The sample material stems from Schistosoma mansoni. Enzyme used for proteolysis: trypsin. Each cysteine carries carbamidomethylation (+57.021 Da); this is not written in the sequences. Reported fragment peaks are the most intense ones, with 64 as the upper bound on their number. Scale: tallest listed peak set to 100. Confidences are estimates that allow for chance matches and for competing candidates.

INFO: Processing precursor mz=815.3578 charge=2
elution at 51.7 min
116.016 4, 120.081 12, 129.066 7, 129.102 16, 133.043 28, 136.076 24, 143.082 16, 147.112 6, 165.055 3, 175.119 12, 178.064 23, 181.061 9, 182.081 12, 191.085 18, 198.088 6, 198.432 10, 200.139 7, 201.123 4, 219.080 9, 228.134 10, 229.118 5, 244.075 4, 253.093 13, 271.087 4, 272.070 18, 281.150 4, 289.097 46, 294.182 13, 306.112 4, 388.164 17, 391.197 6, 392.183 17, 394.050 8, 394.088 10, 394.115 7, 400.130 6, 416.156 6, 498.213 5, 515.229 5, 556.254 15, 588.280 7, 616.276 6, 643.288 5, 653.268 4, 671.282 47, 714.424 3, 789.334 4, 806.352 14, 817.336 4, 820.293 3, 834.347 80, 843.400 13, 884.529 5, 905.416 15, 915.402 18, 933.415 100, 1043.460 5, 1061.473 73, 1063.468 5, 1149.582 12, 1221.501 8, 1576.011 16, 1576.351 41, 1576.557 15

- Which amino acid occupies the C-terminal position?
  That is tyrosine (Y).

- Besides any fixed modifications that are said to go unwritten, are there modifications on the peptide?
  No, none.

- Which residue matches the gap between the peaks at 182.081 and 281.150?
  Taking the difference yields 99.069, in agreement with valine (V), residue mass 99.068.

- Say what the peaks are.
    133.043 imm(C(cam))
  136.076 imm(Y)
  182.081 y1
  191.085 a2
  200.139 internal-VQ-CO
  201.123 internal-SI
  219.080 b2
  228.134 internal-VQ
  253.093 internal-HD
  281.150 y2
  289.097 internal-QC
  306.112 b3
  388.164 internal-VQC
  391.197 y3-H2O
  392.183 y3-NH3
  416.156 internal-HDY
  556.254 b5
  643.288 a6
  653.268 b6-H2O
  671.282 b6
  806.352 precursor-H2O²⁺
  834.347 b7
  905.416 a8
  915.402 b8-H2O
  933.415 b8
  1043.460 b9-H2O
  1061.473 b9
  1221.501 b10

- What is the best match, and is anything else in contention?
  SMSIHDYVQCQVY (high, 99%)

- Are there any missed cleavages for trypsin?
  Zero missed sites.

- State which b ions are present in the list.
  b2, b3, b5, b6, b7, b8, b9 and b10.

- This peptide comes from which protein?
  Elongation factor Tu (G4V780), residues 333 to 345.

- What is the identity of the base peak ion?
  The m/z 933.415 peak is b8, meaning the first 8 residues (SMSIHDYV), charge 1+.